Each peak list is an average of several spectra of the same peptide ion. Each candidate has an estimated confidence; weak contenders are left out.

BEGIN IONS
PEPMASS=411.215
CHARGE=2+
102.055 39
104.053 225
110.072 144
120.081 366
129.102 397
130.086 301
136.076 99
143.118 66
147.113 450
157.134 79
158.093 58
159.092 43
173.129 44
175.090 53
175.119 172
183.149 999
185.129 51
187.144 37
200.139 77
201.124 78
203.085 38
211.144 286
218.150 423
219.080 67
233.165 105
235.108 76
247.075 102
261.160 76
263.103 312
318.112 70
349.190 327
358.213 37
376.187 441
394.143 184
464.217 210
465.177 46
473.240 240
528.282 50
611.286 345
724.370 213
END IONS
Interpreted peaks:
* 104.053 = imm M
* 120.081 = imm F
* 129.102 = y1-18
* 130.086 = y1-17
* 147.113 = y1
* 175.090 = internal-MA-28
* 183.149 = a2
* 200.139 = y2-18
* 201.124 = y2-17
* 203.085 = internal-MA
* 211.144 = b2
* 218.150 = y2
* 219.080 = internal-DM-28
* 233.165 = internal-LF-28
* 235.108 = internal-FD-28
* 247.075 = internal-DM
* 261.160 = internal-LF
* 263.103 = internal-FD
* 318.112 = internal-DMA
* 349.190 = y3
* 358.213 = b3
* 376.187 = internal-LFD
* 394.143 = internal-FDM
* 464.217 = y4
* 465.177 = internal-FDMA
* 473.240 = b4
* 611.286 = y5
* 724.370 = y6
Top candidate: PLFDMAK
Conf.: high
Competing matches: none close
Elemental formula: C38H60N8O10S | Intensity explained: 88% | Cleavages seen: 6 of 6 | Protein: Protein YdgA (ydgA, P77804) | Protein's organism: Escherichia coli | Order not fixed by the main ion series: none

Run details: The sample analysed here came from Escherichia coli. Fragmentation used: HCD.